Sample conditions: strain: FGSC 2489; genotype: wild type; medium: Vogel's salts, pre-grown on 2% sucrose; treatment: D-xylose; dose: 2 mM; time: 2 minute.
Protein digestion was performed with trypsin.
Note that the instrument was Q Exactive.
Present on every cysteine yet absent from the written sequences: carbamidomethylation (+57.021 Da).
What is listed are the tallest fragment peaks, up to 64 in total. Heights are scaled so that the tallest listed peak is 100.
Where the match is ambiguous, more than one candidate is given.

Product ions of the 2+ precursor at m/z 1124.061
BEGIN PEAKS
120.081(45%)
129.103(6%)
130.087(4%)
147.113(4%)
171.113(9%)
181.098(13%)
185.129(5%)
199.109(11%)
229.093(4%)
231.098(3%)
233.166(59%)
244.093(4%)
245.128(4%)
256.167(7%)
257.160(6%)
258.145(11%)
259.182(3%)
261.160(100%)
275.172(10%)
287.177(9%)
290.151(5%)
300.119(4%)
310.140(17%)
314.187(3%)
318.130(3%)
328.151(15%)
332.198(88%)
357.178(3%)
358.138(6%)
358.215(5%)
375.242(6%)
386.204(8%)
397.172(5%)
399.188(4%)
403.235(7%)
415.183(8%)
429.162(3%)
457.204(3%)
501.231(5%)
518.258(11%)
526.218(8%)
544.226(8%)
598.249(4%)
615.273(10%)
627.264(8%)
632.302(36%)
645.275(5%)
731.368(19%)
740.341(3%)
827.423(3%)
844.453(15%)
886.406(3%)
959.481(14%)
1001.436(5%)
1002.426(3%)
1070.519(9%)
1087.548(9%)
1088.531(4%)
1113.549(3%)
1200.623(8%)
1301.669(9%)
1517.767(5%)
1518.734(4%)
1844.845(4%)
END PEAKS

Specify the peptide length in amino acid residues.
It has 20 residues.

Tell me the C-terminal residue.
The residue is lysine (K).

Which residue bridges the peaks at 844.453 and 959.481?
Measured gap 115.028 versus residue mass 115.027: a match to aspartate (D).

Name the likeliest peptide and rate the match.
FLAAPTESETLQDLVNNEQK
Conf.: 99%

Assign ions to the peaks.
120.081 Imm-F, 129.103 y1-H2O, 130.087 y1-NH3, 147.113 y1, 171.113 internal PT-CO, 181.098 internal PT-H2O, 185.129 internal LA, 199.109 internal PT, 229.093 internal NN, 231.098 internal TE, 233.166 a2, 244.093 internal QD, 256.167 internal LAA, 257.160 y2-H2O, 258.145 y2-NH3, 261.160 b2, 275.172 y2, 300.119 internal TES-H2O, 310.140 internal PTE-H2O, 314.187 b3-H2O, 318.130 internal TES, 328.151 internal PTE, 332.198 b3, 357.178 internal LQD, 358.138 internal NNE, 375.242 a4, 386.204 y3-H2O, 399.188 internal APTE, 403.235 b4, 415.183 internal PTES, 457.204 internal VNNE, 501.231 y4-NH3, 518.258 y4, 544.226 internal PTESE, 615.273 y5-NH3, 632.302 y5, 645.275 internal PTESET, 731.368 y6, 827.423 y7-NH3, 844.453 y7, 959.481 y8, 1070.519 y9-NH3, 1087.548 y9, 1200.623 y10, 1301.669 y11

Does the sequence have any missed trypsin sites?
No site was missed.

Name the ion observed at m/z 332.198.
m/z 332.198 is identified as b3, representing the first 3 residues (FLA), charge 1+.